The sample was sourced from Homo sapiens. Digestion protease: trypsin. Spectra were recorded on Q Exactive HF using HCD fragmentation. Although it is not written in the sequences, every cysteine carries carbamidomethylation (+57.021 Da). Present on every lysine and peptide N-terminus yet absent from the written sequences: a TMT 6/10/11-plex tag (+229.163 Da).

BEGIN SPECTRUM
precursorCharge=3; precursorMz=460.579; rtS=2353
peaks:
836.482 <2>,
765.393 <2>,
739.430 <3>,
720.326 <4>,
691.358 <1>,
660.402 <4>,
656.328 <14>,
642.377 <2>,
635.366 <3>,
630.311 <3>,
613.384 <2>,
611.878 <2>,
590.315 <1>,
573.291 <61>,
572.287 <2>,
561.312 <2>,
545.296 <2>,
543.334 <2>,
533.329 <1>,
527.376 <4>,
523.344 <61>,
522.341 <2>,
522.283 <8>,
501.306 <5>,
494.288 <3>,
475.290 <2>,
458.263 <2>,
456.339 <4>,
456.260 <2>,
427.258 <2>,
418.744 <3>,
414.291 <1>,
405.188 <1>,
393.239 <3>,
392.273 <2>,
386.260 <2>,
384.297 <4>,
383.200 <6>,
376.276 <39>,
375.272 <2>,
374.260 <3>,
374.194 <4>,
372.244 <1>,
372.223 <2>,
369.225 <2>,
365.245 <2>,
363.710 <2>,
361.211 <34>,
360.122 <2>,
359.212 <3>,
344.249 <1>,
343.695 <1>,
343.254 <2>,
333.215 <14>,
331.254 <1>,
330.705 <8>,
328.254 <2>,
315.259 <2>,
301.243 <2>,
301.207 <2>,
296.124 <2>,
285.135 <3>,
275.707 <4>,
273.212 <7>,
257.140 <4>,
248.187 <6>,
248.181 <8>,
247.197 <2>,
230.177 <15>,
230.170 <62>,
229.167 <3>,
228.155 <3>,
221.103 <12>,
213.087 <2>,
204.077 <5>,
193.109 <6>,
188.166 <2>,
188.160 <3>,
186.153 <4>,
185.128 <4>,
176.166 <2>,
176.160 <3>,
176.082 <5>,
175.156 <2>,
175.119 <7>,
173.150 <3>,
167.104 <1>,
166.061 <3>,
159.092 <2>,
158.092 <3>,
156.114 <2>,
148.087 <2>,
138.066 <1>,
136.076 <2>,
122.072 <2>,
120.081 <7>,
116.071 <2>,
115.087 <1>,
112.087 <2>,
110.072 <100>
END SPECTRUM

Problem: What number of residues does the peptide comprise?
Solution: 7 amino acid residues.

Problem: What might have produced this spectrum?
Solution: MPDM[+15.9949]HFK (prob. 98%)

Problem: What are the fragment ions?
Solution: 110.07: immonium H, 120.08: immonium F, 213.09: internal PD, 230.17: cleaved tag, 257.14: internal HF-CO, 285.14: internal HF, 330.71: y3^2, 333.22: a1, 360.12: internal PDM[+15.9949], 361.21: b1, 376.28: y1, 458.26: b2, 523.34: y2, 545.30: a3, 573.29: b3, 656.33: b4-CH4SO, 660.40: y3, 720.33: b4

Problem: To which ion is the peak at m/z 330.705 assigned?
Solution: The m/z 330.705 peak is y3^2, meaning the last 3 residues (HFK), charge 2+.

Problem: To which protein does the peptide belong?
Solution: Neuroblast differentiation-associated protein AHNAK (AHNAK, Q09666), residues 1912 to 1918.

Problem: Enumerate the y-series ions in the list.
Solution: y1, y2 and y3.

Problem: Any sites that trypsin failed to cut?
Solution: No.